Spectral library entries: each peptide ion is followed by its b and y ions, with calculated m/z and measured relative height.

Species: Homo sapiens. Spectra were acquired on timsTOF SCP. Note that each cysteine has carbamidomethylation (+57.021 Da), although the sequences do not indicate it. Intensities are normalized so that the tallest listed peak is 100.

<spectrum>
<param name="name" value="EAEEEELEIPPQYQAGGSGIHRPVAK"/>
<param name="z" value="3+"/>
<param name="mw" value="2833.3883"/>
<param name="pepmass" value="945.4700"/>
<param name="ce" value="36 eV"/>
<mz_values>330.130 414.271 459.172 539.809 575.328 588.215 717.257 830.341 833.445 881.971 938.513 959.384 1003.034 1059.576 1072.468 1124.098</mz_values>
<intensity_values>57 6 28 52 86 57 98 27 44 100 94 14 40 31 55 97</intensity_values>
<ion>"b3" "y4" "b4" "y11^2+" "y12^2+" "b5" "b6" "b7" "y16^2+" "y17^2+" "y18^2+" "b8" "y19^2+" "y20^2+" "b9" "y21^2+"</ion>
</spectrum>

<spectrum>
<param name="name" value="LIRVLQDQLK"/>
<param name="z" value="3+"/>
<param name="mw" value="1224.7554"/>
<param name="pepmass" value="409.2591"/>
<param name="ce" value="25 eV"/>
<mz_values>260.197 482.345 503.282 556.843 631.341</mz_values>
<intensity_values>100 8 30 86 57</intensity_values>
<ion>"y2" "b4" "y4" "y9^2+" "y5"</ion>
</spectrum>

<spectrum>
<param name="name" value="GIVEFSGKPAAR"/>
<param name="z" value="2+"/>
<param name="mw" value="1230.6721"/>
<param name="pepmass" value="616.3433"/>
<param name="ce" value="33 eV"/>
<mz_values>270.181 317.193 399.224 414.246 542.341 546.292 599.362 686.394 690.346 833.463 962.505 1061.574</mz_values>
<intensity_values>53 48 74 100 67 34 82 79 6 24 75 50</intensity_values>
<ion>"b3" "y3" "b4" "y4" "y5" "b5" "y6" "y7" "b7" "y8" "y9" "y10"</ion>
</spectrum>

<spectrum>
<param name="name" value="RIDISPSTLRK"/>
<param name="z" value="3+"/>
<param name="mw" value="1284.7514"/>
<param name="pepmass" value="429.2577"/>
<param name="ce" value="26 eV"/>
<mz_values>270.192 303.214 351.219 385.214 385.219 394.735 416.298 498.303 517.346 585.336 604.378 701.430 769.420 788.462</mz_values>
<intensity_values>15 13 21 100 58 18 30 55 34 88 67 83 12 19</intensity_values>
<ion>"b2" "y2" "y6^2+" "b7^2+" "b3" "y7^2+" "y3" "b4" "y4" "b5" "y5" "y6" "b7" "y7"</ion>
</spectrum>

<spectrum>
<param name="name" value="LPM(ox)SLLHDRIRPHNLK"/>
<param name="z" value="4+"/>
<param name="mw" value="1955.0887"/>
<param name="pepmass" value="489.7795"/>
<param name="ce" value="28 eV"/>
<mz_values>445.212 511.299 517.323 558.296 608.352 699.907 723.406 756.450 799.966 808.439 873.483 877.537</mz_values>
<intensity_values>43 47 57 56 38 50 35 47 100 38 64 12</intensity_values>
<ion>"b4" "y4" "y8^2+" "b5" "y5" "y11^2+" "b12^2+" "y12^2+" "y13^2+" "b7" "y14^2+" "y7"</ion>
</spectrum>

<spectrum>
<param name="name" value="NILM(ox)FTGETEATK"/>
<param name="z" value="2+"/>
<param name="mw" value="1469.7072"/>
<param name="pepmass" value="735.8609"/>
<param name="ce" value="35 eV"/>
<mz_values>228.134 341.218 448.240 488.254 549.288 635.322 678.330 735.352 736.370 836.400 983.468 1130.503 1243.588</mz_values>
<intensity_values>99 50 100 49 41 32 58 50 65 51 31 50 53</intensity_values>
<ion>"b2" "b3" "y4" "b4" "y5" "b5" "y6" "y7" "b6" "y8" "y9" "y10" "y11"</ion>
</spectrum>

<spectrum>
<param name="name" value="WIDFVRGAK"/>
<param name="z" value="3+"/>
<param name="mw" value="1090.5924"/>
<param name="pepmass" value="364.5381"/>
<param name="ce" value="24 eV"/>
<mz_values>339.208 431.272 530.341 677.409 792.436</mz_values>
<intensity_values>100 52 61 78 84</intensity_values>
<ion>"y6^2+" "y4" "y5" "y6" "y7"</ion>
</spectrum>

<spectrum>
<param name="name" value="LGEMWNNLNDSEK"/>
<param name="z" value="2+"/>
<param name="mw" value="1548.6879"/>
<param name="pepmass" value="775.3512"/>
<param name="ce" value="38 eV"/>
<mz_values>276.155 300.155 363.187 431.196 478.214 592.257 617.275 705.341 819.384 845.361 933.427 958.445 1119.506</mz_values>
<intensity_values>22 100 32 31 16 28 18 26 46 18 24 25 19</intensity_values>
<ion>"y2" "b3" "y3" "b4" "y4" "y5" "b5" "y6" "y7" "b7" "y8" "b8" "y9"</ion>
</spectrum>

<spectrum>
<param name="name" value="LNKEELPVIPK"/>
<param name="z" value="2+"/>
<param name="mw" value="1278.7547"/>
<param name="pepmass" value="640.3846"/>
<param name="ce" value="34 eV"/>
<mz_values>228.134 244.166 357.250 485.272 553.371 614.314 666.455 727.398 795.497 923.520 924.540 1036.604 1052.635</mz_values>
<intensity_values>56 69 39 43 49 100 36 23 36 35 19 73 31</intensity_values>
<ion>"b2" "y2" "y3" "b4" "y5" "b5" "y6" "b6" "y7" "b8" "y8" "b9" "y9"</ion>
</spectrum>

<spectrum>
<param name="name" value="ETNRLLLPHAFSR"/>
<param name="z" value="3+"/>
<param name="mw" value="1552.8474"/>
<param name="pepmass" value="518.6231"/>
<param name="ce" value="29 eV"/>
<mz_values>357.688 480.257 501.242 537.806 614.326 617.315 714.368 727.410 840.494</mz_values>
<intensity_values>56 100 45 55 51 31 50 48 15</intensity_values>
<ion>"y6^2+" "y4" "b4" "b9^2+" "b5" "y5" "y6" "b6" "b7"</ion>
</spectrum>

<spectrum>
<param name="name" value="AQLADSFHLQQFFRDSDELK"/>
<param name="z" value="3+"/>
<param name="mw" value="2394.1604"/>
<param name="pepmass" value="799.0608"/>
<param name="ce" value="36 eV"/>
<mz_values>313.187 384.224 586.283 706.844 733.352 831.915 905.450 948.966 1041.998 1098.540 1125.035</mz_values>
<intensity_values>73 92 76 63 100 69 77 74 19 72 67</intensity_values>
<ion>"b3" "b4" "b6" "y11^2+" "b7" "y13^2+" "y14^2+" "y15^2+" "y17^2+" "y18^2+" "b19^2+"</ion>
</spectrum>

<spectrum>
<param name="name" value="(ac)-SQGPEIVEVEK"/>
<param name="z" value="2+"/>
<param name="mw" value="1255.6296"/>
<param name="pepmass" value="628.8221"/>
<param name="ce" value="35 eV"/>
<mz_values>276.155 375.224 412.183 504.266 654.309 753.378 882.420</mz_values>
<intensity_values>86 100 83 55 90 70 60</intensity_values>
<ion>"y2" "y3" "b4" "y4" "b6" "b7" "b8"</ion>
</spectrum>

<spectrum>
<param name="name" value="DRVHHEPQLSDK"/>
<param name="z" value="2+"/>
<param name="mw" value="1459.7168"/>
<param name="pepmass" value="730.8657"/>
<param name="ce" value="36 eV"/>
<mz_values>349.172 508.263 645.322 687.367 774.364 816.410 1199.592</mz_values>
<intensity_values>36 100 34 66 43 22 51</intensity_values>
<ion>"y3" "b4" "b5" "y6" "b6" "y7" "b10"</ion>
</spectrum>